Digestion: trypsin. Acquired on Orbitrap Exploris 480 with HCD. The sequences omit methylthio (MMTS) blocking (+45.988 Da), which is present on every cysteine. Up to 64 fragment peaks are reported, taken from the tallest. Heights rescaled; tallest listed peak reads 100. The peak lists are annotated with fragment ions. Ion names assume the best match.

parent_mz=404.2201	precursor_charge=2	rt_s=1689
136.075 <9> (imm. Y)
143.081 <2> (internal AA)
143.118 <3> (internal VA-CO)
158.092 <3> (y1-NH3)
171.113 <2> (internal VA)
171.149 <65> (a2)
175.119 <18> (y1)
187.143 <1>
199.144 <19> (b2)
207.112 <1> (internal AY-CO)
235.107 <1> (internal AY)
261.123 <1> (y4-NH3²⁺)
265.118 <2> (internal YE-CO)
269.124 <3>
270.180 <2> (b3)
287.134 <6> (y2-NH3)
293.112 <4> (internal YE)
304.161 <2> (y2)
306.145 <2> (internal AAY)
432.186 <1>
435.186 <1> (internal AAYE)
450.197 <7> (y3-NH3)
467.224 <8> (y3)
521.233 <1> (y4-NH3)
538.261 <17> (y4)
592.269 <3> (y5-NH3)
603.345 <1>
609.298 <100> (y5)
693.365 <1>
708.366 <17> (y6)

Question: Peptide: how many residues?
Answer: The peptide has 7 residues.

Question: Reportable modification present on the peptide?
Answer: The answer is no.

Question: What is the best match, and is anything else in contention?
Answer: VVAAYER [very high, 99%]

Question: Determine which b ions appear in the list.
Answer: b2 and b3.